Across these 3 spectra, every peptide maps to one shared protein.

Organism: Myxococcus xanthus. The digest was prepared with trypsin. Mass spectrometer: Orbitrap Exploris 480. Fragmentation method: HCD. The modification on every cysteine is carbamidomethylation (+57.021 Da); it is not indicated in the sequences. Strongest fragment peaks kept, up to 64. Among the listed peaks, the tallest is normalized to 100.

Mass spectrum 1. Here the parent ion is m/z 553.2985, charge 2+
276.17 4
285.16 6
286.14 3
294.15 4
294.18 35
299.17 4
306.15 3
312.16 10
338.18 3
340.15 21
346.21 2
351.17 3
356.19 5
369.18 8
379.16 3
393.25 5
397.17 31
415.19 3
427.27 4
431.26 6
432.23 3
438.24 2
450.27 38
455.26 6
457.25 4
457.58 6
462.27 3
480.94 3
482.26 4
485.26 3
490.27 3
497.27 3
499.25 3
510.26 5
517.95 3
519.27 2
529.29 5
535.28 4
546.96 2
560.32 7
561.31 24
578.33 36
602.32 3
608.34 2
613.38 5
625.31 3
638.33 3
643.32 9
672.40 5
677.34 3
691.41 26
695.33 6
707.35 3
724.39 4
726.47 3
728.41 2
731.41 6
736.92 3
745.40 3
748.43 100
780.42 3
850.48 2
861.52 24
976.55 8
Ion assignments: 276.17: y2-H2O, 285.16: int QGV, 286.14: int DLG, 294.18: y2, 299.17: int GLQ, 340.15: b3-H2O, 346.21: y6(2+), 356.19: int GLQG, 393.25: y3, 397.17: b4-H2O, 415.19: b4, 431.26: y8(2+), 450.27: y4, 510.26: b5-H2O, 561.31: y5-NH3, 578.33: y5, 691.41: y6, 695.33: b7-H2O, 731.41: y7-NH3, 748.43: y7, 861.52: y8, 976.55: y9
Plausible peptides:
1) EDLGLQGVFK [confident, 99%]

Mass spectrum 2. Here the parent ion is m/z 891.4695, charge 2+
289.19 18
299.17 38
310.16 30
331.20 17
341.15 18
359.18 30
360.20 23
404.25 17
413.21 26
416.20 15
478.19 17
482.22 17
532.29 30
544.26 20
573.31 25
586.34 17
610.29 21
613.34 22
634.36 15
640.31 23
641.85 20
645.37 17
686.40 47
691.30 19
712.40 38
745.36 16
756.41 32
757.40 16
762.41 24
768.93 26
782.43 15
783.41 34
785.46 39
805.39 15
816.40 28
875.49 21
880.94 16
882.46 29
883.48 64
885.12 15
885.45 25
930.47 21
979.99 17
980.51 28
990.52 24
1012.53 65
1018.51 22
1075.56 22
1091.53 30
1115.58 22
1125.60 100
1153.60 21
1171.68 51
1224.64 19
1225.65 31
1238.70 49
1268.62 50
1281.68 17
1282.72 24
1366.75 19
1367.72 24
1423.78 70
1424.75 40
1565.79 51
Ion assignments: 289.19: y3, 299.17: int IGQ, 359.18: b3, 416.20: b4, 532.29: y5, 544.26: b5, 640.31: b6-NH3, 645.37: y6, 712.40: y13(2+), 768.93: y14(2+), 782.43: y7, 882.46: prec-H2O(2+), 883.48: y8, 1012.53: y9, 1125.60: y10, 1238.70: y11, 1366.75: y12, 1423.78: y13
Plausible peptides:
1) MNIGQILETHLGWAAK [confident, 99%]

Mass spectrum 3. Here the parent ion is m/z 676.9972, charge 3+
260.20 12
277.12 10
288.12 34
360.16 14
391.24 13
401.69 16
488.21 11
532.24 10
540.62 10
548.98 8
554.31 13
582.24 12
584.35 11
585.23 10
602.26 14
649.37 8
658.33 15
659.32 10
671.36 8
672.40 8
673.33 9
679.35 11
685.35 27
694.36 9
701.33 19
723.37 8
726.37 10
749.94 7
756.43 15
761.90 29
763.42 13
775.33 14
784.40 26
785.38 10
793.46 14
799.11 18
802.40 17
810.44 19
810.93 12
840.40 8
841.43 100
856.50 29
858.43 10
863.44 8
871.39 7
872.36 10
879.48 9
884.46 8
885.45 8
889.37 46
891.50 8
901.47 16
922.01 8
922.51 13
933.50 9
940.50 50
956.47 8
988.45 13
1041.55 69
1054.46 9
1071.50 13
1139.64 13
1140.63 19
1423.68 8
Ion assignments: 260.20: y2, 288.12: b3, 360.16: int PFD, 391.24: y3, 488.21: int PFDQ, 532.24: b5, 554.31: y4, 685.35: y5, 701.33: int PFDQNV, 775.33: b7, 784.40: y6, 841.43: y7, 872.36: b8-NH3, 889.37: b8, 940.50: y8, 988.45: b9, 1041.55: y9, 1071.50: b10-H2O, 1140.63: y10
Plausible peptides:
1) TGEPFDQNVTVGVMYMLK [confident, 99%]

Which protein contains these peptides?
DNA-directed RNA polymerase subunit beta (rpoB, Q1D7U3).

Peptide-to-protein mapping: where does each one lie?
EDLGLQGVFK (49-58), MNIGQILETHLGWAAK (1148-1163), TGEPFDQNVTVGVMYMLK (1255-1272).

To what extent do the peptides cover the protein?
44 of 1408 residues (3%).